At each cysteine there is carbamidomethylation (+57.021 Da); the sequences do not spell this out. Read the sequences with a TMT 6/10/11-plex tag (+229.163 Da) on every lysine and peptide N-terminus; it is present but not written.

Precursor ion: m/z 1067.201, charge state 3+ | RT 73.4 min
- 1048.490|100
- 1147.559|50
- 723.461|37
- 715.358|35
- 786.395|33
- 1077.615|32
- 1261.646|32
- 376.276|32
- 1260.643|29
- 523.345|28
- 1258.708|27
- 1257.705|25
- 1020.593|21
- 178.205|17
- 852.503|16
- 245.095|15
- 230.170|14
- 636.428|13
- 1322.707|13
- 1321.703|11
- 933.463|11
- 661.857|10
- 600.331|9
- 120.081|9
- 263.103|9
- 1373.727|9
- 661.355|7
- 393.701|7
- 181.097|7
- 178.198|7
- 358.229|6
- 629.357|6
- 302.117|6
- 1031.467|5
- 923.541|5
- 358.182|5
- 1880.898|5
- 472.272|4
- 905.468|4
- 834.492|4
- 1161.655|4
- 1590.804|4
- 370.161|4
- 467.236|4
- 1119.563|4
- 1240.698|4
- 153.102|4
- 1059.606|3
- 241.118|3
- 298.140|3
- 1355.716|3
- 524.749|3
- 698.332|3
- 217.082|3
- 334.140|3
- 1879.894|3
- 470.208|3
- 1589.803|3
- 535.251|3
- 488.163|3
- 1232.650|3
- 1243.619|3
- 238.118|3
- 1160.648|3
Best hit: QNQDAFDVIITDSSDPM(+15.99)GPAESLFK
P(correct): 0.99
PTMs: oxidation on M17; Formula: C134[13C]8H221N31[15N]2O48S; Calculated monoisotopic mass: 3198.5797 Da; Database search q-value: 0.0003; Taxon: Mus musculus; Observed mass: 3198.581 Da
Matched peaks:
y1 +K: 376.276
y2 +F: 523.345
y3 +L: 636.428
y4 +S: 723.461
y5 +E: 852.503
y6 +A: 923.541
y7 +P: 1020.593
y8 +G: 1077.615
y10 +PM(+15.99): 1321.703
y10^2: 661.355
b1 +Q: 358.229
b2 +N: 472.272
b3 +Q: 600.331
b4 +D: 715.358
b5 +A: 786.395
b6 +F: 933.463
b7 +D: 1048.490
b8 +V: 1147.559
b9 +I: 1260.643
b10 +I: 1373.727
b12 +TD: 1589.803
y5-H2O: 834.492
y8-H2O: 1059.606
y9-CH4SO: 1160.648
y10-CH4SO: 1257.705
y10-CH4SO^2: 629.357
b4-NH3: 698.332
b7-NH3: 1031.467
b9-NH3: 1243.619
b10-H2O: 1355.716
a6: 905.468
a8: 1119.563
a9: 1232.650
int. TD: 217.082
int. PM(+15.99): 245.095
int. FD: 263.103
int. PAE: 298.140
int. PM(+15.99)G: 302.117
int. DAF: 334.140
int. PM(+15.99)GPA: 470.208
imm F: 120.081
intact tag: 230.170
y10^2 M+1: 661.857
y10-CH4SO M+1: 1258.708
b9 M+1: 1261.646
y10 M+1: 1322.707
b12 M+1: 1590.804

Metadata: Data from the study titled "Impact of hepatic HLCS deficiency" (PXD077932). The origin of the sample is Mus musculus. Sample conditions: run type: fraction series; material: liver; genotype: Hlcs floxed; time: 24 h fasted; tmt mix: eGFP-injected control and iCre-injected Hlcs liver knockout; fraction: 15. The digest was prepared with trypsin. Spectra were recorded on Orbitrap Fusion Lumos using HCD fragmentation.